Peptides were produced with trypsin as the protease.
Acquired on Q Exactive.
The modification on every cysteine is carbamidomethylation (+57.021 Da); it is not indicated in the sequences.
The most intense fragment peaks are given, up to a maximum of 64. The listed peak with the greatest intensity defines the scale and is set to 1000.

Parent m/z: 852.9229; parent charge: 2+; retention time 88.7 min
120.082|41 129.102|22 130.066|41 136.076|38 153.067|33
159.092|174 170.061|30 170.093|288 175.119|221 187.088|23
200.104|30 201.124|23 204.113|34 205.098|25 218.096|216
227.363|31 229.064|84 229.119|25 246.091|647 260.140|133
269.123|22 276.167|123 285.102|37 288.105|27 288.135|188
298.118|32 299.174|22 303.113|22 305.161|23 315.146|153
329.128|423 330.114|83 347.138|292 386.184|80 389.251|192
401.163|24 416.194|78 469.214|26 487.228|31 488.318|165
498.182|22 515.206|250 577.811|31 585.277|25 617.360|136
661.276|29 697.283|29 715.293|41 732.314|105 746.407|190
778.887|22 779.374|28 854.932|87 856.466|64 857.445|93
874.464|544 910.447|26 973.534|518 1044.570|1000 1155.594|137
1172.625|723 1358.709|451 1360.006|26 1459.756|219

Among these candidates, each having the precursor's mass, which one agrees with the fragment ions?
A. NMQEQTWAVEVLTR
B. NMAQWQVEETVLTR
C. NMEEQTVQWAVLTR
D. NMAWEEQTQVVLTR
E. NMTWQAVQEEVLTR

Answer: E
Matching b and y ions: 8 for A, 6 for B, 6 for C, 6 for D and 16 for E.

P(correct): 99%
Marked peaks: 175.119 (y1), 276.167 (y2), 389.251 (y3), 488.318 (y4), 617.360 (y5), 746.407 (y6), 874.464 (y7), 973.534 (y8), 1044.570 (y9), 1172.625 (y10), 1358.709 (y11), 1459.756 (y12), 246.091 (b2), 347.138 (b3), 661.276 (b5), 732.314 (b6), 857.445 (y7-NH3), 1155.594 (y10-NH3), 577.811 (y10-H2O²⁺), 229.064 (b2-NH3), 329.128 (b3-H2O), 330.114 (b3-NH3), 515.206 (b4-H2O), 715.293 (b6-NH3), 218.096 (a2), 200.104 (int(QA)), 201.124 (int(EV-CO)), 229.119 (int(EV)), 260.140 (int(TW-CO)), 288.135 (int(TW)), 299.174 (int(QAV)), 315.146 (int(WQ)), 386.184 (int(WQA)), 416.194 (int(TWQ)), 487.228 (int(TWQA)), 159.092 (W immonium)